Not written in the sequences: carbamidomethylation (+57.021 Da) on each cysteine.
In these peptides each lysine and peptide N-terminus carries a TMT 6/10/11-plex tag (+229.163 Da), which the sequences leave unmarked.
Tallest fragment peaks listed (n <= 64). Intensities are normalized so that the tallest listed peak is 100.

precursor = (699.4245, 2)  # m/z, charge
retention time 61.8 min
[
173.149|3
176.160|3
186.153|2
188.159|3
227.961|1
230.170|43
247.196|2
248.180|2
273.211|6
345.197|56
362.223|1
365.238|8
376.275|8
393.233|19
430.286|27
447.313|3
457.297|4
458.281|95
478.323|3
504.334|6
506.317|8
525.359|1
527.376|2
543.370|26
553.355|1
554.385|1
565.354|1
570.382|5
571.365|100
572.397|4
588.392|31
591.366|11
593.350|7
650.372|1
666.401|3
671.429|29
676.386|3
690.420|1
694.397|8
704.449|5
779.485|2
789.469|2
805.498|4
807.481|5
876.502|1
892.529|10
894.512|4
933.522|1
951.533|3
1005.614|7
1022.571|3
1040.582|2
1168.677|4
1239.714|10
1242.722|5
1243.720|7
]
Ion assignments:
* 376.28 = y1
* 447.31 = y2
* 504.33 = y3
* 591.37 = y4
* 704.45 = y5
* 805.50 = y6
* 892.53 = y7
* 1005.61 = y8
* 393.23 = b1
* 506.32 = b2
* 593.35 = b3
* 694.40 = b4
* 807.48 = b5
* 894.51 = b6
* 951.53 = b7
* 1022.57 = b8
* 430.29 = y2-NH3
* 676.39 = b4-H2O
* 789.47 = b5-H2O
* 876.50 = b6-H2O
* 933.52 = b7-H2O
* 365.24 = a1
* 478.32 = a2
* 565.35 = a3
* 666.40 = a4
* 779.49 = a5
* 690.42 = prec-H2O 2+
* 230.17 = intact tag
Peptide: YLSTLSGAK
Reliability: 99%
Could also be: none
Elemental formula: C58[13C]8H110N12[15N]2O18
Error: +0.9 ppm
Explained intensity: 34%
Bond coverage: 8 of 8
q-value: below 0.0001
Protein match: cGMP-dependent protein kinase, isozyme 2 forms cD4/T1/T3A/T3B (for, Q03043)
Species: Drosophila melanogaster

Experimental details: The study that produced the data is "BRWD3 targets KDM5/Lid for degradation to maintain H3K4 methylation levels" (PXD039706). The specimen is from Drosophila melanogaster. The sample: material: embryos; time: 18-24 h after egg laying; extract: anti-HA immunoprecipitation; mixed conditions: BRWD3-HA IP and Oregon-R control IP, 3 replicates each. Proteins were digested with trypsin. Tandem mass spectra were obtained on Orbitrap Fusion by means of HCD fragmentation.